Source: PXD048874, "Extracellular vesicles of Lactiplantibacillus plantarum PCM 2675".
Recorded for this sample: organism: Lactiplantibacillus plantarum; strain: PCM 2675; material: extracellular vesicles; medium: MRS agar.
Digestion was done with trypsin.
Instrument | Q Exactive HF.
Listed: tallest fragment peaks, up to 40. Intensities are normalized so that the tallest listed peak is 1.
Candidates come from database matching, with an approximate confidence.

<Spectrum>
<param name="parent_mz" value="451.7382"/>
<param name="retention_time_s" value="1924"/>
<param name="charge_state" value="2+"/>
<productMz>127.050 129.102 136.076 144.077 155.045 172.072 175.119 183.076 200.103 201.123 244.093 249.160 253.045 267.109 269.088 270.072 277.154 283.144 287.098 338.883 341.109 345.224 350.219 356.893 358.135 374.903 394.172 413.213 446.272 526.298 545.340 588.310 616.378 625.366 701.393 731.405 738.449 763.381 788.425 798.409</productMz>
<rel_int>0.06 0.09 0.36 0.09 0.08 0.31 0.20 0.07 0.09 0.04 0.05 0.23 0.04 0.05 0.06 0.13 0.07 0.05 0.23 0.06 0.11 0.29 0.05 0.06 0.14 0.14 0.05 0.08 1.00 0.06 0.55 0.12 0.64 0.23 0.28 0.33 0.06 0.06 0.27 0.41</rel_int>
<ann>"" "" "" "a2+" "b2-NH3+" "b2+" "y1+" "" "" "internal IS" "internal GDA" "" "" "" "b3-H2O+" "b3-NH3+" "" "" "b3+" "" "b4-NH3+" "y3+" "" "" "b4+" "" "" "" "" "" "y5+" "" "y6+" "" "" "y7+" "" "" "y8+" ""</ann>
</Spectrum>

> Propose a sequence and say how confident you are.
NGDAISGLR
Confidence: confident
Could also be: nothing close

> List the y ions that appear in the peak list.
y1, y3, y5, y6, y7 and y8.